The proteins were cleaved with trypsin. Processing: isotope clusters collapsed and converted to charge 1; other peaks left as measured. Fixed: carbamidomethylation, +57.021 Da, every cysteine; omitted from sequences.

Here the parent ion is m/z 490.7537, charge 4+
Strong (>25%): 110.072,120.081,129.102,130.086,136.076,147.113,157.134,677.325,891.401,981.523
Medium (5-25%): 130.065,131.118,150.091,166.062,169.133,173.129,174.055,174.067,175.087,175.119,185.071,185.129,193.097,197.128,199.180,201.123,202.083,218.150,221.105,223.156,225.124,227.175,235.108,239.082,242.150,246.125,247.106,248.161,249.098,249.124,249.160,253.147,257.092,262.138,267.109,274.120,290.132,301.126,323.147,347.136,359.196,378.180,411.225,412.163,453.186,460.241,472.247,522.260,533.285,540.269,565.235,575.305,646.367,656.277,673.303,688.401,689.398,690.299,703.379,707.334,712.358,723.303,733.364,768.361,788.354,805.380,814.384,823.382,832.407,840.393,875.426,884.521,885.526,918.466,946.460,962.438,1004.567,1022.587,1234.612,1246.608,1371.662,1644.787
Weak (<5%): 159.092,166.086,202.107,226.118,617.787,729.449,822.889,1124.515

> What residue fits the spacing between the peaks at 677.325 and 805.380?
The distance between the peaks is 128.055, which fits the residue mass of glutamine (Q), 128.059.

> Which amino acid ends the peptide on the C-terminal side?
Lysine [K].

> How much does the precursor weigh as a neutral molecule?
M = (m/z − 1.00728) × 4 = 1958.986 Da.

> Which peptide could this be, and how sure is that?
1. LAIQYHNTTLQHEYTK - 0.99

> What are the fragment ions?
{"147.113": "y1", "248.161": "y2", "411.225": "y3", "540.269": "y4", "677.325": "y5", "805.380": "y6", "918.466": "y7", "1234.612": "y10", "1371.662": "y11", "185.129": "b2", "129.102": "y1-H2O", "130.086": "y1-NH3", "522.260": "y4-H2O", "788.354": "y6-NH3", "1644.787": "y13-H2O", "822.889": "y13-H2O++", "823.382": "y13-NH3++", "157.134": "a2", "110.072": "imm. H", "136.076": "imm. Y"}

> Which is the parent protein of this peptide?
Focal adhesion kinase 1 isoform X10 (LOC118277302, A0A9R0DSI0, Spodoptera frugiperda), residues 1516 to 1531; it is shared, with other genes numbering 2.

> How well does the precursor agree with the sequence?
The expected m/z is 490.7535, making the error +0.3 ppm.